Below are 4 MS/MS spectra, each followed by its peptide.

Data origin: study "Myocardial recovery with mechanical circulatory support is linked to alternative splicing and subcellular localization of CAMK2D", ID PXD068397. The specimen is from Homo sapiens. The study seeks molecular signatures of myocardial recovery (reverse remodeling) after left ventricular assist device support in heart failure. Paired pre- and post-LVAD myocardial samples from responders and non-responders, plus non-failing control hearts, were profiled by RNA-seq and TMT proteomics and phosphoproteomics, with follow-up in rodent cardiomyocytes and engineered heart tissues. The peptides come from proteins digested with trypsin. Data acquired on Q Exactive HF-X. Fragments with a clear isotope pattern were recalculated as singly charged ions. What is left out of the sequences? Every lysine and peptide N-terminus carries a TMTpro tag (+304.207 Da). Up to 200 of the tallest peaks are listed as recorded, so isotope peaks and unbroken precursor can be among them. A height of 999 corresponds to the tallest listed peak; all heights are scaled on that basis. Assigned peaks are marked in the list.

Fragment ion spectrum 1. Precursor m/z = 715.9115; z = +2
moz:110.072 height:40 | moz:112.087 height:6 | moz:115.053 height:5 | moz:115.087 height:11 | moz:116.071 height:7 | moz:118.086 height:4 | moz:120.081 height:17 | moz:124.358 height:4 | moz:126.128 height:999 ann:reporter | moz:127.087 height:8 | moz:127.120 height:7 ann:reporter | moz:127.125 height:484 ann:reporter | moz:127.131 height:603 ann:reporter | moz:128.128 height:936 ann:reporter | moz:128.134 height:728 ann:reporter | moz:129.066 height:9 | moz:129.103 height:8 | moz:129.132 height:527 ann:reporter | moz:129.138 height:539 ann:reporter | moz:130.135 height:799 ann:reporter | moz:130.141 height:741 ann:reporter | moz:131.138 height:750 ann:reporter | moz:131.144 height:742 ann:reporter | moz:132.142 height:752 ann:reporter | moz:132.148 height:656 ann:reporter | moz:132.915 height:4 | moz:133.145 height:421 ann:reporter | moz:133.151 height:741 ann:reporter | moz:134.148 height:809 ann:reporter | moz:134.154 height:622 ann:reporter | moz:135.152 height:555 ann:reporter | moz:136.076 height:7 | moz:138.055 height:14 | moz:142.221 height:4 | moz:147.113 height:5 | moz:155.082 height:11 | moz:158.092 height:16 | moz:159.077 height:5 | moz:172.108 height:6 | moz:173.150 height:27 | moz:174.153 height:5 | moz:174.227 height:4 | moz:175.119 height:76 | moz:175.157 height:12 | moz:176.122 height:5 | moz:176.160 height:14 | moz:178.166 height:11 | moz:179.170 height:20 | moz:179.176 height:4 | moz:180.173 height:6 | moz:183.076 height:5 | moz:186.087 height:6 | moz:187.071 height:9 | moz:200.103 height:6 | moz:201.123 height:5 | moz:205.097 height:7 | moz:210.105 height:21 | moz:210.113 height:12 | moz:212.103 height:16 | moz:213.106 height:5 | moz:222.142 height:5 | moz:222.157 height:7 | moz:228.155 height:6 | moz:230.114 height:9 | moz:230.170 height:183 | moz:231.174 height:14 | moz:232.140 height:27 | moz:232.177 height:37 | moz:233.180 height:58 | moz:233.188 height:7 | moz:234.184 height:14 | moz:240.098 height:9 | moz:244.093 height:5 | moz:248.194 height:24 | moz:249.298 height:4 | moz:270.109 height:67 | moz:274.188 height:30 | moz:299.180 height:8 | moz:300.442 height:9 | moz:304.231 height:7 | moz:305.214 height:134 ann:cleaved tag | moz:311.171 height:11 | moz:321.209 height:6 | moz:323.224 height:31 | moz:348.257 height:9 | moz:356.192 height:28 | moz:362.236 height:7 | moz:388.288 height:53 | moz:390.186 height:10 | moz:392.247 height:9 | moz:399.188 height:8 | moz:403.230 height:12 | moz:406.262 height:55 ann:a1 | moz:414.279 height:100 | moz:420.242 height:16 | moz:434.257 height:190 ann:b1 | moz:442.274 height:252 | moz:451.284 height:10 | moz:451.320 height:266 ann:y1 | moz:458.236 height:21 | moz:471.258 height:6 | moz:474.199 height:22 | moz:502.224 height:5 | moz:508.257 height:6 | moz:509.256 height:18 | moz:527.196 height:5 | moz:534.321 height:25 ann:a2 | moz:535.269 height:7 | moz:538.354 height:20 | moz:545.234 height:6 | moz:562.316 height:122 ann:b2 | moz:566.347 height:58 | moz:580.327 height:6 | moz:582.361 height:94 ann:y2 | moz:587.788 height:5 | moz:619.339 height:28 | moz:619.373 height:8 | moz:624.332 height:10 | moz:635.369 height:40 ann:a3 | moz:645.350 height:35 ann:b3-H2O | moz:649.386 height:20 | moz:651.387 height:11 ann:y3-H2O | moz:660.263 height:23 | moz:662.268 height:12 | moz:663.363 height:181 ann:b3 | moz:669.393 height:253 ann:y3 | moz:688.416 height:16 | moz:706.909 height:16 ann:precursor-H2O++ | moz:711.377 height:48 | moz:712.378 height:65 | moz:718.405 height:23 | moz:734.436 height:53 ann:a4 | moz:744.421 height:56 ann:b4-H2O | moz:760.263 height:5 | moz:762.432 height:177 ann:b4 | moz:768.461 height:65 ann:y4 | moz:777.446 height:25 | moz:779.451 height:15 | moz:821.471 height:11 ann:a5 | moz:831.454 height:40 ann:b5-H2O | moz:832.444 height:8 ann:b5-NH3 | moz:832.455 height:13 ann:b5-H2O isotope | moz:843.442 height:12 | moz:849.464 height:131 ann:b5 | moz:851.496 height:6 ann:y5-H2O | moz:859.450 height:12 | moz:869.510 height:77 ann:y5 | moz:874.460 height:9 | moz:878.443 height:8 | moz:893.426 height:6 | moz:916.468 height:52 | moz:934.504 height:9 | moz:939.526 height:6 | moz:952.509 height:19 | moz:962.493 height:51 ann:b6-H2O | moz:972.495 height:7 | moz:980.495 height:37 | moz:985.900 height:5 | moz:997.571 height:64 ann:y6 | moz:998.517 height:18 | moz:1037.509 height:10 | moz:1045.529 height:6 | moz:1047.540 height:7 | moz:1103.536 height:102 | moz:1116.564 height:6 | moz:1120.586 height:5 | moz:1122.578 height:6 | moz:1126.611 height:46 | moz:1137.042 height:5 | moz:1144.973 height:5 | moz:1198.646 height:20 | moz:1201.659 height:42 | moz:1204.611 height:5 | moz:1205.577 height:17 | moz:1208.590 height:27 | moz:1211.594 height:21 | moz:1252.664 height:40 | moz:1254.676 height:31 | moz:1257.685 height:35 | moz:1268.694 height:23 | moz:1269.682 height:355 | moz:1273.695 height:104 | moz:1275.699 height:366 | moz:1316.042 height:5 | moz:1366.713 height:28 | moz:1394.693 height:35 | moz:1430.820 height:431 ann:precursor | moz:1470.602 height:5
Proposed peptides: {"EQTVSMK": 0.99}
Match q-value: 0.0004
Stretches of unproven order: none

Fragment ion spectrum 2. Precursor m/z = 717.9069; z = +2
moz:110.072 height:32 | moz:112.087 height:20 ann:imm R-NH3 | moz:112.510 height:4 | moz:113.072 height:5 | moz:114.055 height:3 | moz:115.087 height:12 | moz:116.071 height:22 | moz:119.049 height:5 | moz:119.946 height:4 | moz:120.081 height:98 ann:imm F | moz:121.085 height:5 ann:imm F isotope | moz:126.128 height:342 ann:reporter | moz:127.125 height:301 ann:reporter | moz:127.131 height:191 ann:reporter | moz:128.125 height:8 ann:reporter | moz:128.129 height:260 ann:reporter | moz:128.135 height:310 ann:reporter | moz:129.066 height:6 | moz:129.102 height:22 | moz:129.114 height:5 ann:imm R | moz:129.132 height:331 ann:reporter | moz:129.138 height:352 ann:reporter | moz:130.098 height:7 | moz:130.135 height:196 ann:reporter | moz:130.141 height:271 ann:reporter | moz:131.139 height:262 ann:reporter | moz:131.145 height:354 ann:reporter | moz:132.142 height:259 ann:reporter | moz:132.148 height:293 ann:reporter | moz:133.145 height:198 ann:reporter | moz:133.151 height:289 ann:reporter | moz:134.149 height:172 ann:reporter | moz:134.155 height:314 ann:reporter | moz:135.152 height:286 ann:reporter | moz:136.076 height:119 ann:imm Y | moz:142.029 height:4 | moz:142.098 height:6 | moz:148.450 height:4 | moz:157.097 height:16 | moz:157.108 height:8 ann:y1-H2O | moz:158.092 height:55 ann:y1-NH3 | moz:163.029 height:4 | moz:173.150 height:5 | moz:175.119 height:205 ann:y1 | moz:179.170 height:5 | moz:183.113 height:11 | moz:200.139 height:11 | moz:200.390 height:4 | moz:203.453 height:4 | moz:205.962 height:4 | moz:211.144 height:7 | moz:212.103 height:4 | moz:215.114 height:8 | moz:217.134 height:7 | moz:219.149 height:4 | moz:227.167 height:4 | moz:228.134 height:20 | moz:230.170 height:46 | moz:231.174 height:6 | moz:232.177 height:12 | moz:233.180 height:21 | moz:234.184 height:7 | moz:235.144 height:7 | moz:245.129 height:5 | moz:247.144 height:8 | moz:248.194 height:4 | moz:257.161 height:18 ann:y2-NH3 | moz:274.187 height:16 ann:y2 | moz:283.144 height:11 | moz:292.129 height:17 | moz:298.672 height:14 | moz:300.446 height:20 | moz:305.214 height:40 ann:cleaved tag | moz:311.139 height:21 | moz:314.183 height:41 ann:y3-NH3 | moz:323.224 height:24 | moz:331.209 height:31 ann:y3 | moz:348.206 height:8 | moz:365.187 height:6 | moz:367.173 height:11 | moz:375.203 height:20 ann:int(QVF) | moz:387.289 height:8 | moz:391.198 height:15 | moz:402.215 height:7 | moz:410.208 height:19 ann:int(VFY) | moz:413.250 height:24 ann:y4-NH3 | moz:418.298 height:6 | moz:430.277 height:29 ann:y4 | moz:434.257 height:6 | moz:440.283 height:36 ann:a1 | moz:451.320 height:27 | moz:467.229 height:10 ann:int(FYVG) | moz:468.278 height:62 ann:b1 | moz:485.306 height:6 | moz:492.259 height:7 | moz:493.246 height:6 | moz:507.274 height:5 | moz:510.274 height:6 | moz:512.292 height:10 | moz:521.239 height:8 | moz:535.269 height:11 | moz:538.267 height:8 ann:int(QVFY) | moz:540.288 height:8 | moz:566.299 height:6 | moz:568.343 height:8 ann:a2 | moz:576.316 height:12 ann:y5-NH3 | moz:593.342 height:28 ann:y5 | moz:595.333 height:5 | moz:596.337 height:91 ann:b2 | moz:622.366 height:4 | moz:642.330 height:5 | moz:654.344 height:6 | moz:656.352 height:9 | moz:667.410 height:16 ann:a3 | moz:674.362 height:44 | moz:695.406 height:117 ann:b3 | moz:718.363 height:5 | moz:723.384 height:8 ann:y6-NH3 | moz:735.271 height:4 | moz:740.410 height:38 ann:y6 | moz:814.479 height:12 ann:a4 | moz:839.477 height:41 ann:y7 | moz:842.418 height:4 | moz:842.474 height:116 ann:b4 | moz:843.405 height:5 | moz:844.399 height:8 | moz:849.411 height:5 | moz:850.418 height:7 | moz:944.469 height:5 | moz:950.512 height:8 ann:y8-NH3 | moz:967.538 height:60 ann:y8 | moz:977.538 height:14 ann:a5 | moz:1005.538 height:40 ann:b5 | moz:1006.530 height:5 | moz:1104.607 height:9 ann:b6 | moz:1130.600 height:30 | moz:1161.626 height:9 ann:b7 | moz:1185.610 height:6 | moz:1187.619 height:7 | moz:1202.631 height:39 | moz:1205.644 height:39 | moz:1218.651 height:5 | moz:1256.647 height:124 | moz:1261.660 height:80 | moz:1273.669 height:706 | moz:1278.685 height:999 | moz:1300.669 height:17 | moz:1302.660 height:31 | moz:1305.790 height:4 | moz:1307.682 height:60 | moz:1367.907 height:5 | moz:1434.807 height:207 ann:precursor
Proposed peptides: {"YQVFYVGVR": 0.99}
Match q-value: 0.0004
Stretches of unproven order: none

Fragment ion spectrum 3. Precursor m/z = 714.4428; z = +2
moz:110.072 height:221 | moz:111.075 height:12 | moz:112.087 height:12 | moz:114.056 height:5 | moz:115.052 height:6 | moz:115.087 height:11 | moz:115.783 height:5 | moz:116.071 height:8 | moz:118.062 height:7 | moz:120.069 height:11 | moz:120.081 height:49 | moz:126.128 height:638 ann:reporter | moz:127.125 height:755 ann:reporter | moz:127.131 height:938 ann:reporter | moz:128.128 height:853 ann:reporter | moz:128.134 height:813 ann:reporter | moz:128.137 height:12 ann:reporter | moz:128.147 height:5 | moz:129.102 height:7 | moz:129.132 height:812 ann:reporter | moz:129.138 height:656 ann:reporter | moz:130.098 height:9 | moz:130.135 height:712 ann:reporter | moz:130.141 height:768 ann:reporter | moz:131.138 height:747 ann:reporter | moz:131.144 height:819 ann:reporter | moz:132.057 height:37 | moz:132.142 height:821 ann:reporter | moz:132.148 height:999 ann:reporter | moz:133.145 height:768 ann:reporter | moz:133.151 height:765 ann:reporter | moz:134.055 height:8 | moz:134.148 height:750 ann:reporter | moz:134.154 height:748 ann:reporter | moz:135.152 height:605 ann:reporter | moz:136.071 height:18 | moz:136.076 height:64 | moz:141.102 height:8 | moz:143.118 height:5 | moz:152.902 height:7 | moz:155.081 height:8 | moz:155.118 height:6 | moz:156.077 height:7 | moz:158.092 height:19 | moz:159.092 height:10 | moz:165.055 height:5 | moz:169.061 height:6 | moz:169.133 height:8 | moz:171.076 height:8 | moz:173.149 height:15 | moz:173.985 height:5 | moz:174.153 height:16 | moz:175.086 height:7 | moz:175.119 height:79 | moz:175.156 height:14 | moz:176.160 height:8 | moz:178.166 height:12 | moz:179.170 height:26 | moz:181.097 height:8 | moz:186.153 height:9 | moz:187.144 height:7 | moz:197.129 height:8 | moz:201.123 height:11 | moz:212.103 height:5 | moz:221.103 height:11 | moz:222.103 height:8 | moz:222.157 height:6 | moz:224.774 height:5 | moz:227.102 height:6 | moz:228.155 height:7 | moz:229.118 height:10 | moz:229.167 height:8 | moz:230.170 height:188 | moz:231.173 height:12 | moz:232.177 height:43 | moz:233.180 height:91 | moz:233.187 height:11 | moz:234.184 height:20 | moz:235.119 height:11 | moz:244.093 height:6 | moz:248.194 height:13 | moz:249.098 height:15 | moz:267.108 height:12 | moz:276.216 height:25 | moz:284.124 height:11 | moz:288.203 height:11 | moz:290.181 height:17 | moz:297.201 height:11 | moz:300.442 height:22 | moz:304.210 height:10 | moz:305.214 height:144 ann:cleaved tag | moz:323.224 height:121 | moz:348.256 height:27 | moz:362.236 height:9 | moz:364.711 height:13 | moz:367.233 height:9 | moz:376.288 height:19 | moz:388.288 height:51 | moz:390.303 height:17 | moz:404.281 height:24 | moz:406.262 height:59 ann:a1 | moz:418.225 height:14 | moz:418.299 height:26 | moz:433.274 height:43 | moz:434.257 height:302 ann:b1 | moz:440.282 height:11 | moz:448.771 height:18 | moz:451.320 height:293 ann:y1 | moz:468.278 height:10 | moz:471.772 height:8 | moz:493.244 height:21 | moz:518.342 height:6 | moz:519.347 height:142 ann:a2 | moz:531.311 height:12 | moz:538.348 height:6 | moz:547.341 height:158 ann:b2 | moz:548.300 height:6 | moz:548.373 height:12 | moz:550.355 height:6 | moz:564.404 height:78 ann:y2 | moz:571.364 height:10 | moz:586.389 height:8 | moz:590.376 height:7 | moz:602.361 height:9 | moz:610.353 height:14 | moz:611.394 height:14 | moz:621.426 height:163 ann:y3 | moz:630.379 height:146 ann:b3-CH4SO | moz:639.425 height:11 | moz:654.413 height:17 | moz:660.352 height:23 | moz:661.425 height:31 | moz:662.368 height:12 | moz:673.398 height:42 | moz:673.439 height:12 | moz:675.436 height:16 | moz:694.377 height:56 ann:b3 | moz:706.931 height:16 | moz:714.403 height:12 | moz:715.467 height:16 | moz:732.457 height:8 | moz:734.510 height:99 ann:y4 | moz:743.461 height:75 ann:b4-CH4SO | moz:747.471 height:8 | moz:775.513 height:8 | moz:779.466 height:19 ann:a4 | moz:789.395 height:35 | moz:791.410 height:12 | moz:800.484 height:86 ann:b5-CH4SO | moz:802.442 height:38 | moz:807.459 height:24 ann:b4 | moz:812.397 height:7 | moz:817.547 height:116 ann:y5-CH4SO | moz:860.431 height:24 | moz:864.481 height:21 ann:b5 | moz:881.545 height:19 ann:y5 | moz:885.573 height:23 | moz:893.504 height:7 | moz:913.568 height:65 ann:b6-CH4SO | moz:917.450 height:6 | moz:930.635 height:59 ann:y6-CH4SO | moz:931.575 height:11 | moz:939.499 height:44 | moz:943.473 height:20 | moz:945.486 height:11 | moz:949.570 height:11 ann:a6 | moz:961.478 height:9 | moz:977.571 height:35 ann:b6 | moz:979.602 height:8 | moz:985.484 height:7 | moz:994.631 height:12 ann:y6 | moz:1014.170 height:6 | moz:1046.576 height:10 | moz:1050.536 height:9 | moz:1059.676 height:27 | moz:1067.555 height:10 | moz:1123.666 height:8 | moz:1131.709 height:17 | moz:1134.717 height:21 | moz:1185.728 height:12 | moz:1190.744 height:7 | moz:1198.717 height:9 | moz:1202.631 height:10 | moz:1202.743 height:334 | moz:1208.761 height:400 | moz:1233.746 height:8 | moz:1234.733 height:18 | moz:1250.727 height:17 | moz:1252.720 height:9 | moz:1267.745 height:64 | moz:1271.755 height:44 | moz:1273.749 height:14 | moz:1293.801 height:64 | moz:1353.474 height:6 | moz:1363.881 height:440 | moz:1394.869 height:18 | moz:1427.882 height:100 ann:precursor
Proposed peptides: {"EIM(ox)LGLK": 0.99}
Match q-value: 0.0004
Stretches of unproven order: none

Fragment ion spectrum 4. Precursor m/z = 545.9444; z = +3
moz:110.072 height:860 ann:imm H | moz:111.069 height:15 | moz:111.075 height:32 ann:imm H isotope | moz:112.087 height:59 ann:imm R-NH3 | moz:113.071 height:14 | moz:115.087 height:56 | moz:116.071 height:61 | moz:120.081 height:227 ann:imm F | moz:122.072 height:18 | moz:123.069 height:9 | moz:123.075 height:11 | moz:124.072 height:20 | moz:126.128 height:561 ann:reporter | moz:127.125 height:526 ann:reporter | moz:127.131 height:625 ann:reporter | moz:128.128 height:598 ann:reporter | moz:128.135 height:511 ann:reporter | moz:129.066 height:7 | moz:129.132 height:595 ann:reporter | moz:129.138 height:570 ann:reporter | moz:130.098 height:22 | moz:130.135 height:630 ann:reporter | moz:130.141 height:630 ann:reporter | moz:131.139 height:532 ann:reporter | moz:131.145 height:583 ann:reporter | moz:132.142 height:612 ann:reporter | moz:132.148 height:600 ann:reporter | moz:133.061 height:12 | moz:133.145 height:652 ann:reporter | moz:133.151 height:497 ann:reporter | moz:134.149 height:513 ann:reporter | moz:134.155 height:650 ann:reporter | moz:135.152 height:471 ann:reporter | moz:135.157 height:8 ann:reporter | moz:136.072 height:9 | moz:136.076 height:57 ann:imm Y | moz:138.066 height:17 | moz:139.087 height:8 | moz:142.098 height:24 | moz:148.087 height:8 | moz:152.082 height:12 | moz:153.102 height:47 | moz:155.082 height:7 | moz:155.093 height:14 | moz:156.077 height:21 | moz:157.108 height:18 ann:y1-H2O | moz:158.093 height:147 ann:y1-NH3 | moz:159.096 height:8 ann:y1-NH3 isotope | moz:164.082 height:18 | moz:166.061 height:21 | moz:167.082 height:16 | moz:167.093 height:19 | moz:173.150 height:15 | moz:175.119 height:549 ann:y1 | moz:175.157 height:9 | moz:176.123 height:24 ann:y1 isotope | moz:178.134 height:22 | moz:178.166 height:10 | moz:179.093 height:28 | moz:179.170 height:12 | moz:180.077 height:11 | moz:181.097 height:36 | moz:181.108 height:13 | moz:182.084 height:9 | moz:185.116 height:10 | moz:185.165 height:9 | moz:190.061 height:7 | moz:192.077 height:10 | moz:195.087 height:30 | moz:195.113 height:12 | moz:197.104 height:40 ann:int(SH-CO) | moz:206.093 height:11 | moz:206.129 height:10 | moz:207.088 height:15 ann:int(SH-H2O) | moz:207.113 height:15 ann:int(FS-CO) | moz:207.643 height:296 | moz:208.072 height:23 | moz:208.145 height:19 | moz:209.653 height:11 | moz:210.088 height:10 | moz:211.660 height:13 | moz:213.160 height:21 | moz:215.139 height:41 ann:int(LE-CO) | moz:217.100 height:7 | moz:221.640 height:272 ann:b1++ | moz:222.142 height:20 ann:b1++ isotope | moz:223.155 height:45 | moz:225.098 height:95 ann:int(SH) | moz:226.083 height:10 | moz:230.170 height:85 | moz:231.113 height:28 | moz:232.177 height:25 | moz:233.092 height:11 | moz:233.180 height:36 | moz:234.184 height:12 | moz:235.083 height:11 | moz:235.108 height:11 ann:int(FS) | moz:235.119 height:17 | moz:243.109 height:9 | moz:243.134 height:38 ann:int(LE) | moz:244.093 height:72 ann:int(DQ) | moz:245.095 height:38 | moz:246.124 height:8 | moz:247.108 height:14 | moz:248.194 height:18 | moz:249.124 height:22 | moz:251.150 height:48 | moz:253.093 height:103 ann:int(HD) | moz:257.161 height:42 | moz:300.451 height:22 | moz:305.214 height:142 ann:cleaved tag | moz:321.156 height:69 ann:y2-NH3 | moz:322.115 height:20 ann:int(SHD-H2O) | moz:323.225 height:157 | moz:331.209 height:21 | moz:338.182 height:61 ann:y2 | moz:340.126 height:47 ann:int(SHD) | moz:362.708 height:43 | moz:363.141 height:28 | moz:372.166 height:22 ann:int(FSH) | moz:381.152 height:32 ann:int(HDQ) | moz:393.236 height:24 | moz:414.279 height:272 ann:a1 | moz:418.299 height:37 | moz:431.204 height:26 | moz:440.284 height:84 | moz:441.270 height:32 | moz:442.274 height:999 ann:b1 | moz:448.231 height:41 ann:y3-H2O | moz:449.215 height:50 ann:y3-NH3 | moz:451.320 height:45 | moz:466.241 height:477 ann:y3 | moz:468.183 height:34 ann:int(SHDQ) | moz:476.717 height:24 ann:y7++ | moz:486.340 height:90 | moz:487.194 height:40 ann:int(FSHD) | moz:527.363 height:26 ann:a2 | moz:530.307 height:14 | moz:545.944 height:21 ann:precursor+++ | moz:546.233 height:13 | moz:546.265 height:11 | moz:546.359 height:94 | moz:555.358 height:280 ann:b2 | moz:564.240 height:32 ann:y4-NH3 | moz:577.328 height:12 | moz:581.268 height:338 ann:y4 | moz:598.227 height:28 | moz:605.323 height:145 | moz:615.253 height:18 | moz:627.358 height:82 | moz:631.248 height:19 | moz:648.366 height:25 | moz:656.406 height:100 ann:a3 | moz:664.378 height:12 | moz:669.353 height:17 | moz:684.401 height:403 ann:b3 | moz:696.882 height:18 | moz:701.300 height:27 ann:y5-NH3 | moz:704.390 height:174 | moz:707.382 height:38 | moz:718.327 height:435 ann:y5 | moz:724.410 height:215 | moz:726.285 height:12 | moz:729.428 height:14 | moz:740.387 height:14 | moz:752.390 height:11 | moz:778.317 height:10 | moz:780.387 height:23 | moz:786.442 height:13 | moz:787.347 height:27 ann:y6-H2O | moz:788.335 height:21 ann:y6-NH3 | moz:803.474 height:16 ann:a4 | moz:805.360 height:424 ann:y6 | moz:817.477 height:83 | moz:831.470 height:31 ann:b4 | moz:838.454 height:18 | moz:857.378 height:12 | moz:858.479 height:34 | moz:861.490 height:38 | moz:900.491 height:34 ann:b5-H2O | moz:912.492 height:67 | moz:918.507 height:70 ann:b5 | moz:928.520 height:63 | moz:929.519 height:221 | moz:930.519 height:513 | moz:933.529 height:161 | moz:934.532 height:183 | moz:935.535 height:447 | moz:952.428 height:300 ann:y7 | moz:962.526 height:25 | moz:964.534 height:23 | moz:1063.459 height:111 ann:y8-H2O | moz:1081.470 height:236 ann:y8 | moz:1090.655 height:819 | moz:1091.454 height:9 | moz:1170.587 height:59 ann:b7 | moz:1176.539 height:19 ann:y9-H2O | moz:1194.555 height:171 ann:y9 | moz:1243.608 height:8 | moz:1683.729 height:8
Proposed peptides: {"HLEFSHDQYR": 0.99}
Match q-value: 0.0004
Stretches of unproven order: none